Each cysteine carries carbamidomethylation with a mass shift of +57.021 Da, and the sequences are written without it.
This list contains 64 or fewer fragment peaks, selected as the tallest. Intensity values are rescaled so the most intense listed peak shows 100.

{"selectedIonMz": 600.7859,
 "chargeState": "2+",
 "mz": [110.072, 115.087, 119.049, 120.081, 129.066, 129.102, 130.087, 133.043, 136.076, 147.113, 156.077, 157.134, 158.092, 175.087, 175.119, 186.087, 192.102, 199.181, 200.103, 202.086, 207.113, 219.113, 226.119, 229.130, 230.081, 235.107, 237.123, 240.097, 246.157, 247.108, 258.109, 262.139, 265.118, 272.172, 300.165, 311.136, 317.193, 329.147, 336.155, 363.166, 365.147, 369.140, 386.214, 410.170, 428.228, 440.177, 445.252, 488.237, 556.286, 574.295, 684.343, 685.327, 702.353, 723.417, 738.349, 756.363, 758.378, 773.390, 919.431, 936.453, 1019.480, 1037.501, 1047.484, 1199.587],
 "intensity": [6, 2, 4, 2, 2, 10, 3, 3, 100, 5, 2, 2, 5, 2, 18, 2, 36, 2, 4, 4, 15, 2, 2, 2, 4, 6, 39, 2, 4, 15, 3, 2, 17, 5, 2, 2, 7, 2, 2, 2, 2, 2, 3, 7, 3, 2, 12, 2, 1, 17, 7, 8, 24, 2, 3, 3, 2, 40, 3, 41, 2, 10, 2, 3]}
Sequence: YTYAQEQAAR (0.99)
Modified residues: none
Elemental formula: C52H77N15O18
Calculated monoisotopic mass: 1199.5571 Da
Error: +0.1 ppm
Bond coverage: 9 of 9
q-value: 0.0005
Measured neutral mass: 1199.557 Da
Stretches of unproven order: none
Assigned peaks: y1 175.119 | y2 246.157 | y3 317.193 | y4 445.252 | y5 574.295 | y6 702.353 | y7 773.390 | y8 936.453 | y9 1037.501 | b2 265.118 | y1-NH3 158.092 | y2-NH3 229.130 | y3-NH3 300.165 | y4-NH3 428.228 | y5-H2O 556.286 | y6-H2O 684.343 | y6-NH3 685.327 | y7-NH3 756.363 | y8-NH3 919.431 | b2-H2O 247.108 | b3-H2O 410.170 | a2 237.123 | internal-AQ 200.103 | internal-YA-CO 207.113 | internal-YA 235.107 | internal-QE-H2O 240.097 | internal-QE 258.109 | internal-AQE-H2O 311.136 | internal-AQE 329.147 | internal-TYA 336.155 | internal-YAQ 363.166 | imm Y 136.076

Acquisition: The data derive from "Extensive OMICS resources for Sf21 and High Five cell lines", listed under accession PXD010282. Species listed for the study: Spodoptera frugiperda and Trichoplusia ni. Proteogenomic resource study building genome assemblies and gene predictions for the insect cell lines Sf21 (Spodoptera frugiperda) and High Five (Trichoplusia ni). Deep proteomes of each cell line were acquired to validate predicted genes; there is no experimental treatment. The sample: strain: Sf21; material: cells; extract: tryptic peptides, high pH reversed-phase prefractionated; method: MaxQuant Andromeda peak list, HCD FTMS. Proteins were digested with trypsin. Peaks come from MaxQuant's processed lists, in which most multiply charged fragments are given as 1+.